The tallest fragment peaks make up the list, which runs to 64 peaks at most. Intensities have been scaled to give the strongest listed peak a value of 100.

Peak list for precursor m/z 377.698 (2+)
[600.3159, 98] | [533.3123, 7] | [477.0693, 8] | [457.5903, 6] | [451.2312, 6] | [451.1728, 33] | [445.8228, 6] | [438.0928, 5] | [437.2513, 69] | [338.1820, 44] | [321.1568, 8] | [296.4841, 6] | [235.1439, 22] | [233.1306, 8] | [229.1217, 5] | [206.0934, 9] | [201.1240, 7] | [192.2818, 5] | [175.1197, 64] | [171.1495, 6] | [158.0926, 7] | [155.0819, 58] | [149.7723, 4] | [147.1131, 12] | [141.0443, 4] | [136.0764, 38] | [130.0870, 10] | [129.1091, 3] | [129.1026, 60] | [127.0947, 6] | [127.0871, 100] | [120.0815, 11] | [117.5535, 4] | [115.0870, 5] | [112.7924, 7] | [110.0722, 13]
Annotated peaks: 175.1197: y1, 338.1820: y2, 437.2513: y3, 600.3159: y4, 155.0819: b2, 158.0926: y1-NH3, 321.1568: y2-NH3, 127.0871: a2, 136.0764: Y immonium
Hits:
1. GPYVYR	fairly high
Molecular formula: C36H51N9O9 | Protein: Scavenger receptor class B member 1 (SCARB1, Q8WTV0) | Organism: Homo sapiens | Measured neutral mass: 753.381 Da | Order not shown by the fragments: G1-P2

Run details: The sample was prepared from Homo sapiens. The digesting enzyme was trypsin. Precursors were fragmented using HCD.